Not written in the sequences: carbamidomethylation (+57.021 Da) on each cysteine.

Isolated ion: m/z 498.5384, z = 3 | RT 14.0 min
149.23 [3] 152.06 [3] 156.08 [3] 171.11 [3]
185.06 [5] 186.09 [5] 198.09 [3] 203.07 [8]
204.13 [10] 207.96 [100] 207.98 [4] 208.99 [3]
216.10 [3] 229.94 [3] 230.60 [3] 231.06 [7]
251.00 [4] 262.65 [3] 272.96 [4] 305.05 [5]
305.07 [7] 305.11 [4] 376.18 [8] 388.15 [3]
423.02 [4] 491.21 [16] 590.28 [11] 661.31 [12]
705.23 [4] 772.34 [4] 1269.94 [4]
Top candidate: DDGQSDSQAVDGDGK
Confidence: 99%
Modifications: none
Molecular formula: C56H88N18O30
Precursor error: +1.3 ppm
Matched intensity: 32%
Cleavages seen: 7 of 14
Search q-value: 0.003
Protein: Chromogranin-A (Chga, P26339)
Position in protein: 276-290
Neutral mass: 1492.593 Da
Order taken from the database: G3-S7, G12-D13, G14-K15
Peak identities: 203.07 is a2 | 204.13 is y2 | 231.06 is b2 | 376.18 is y4 | 388.15 is int(DGQS) | 491.21 is y5 | 590.28 is y6 | 661.31 is y7 | 705.23 is b7 | 772.34 is y8-NH3

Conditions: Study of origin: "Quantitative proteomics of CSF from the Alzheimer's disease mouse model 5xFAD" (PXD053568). The biological source of the sample is Mus musculus. Sample conditions: material: cerebrospinal fluid. Protein digestion was performed with trypsin. MS instrument: Q Exactive HF | fragmentation: HCD.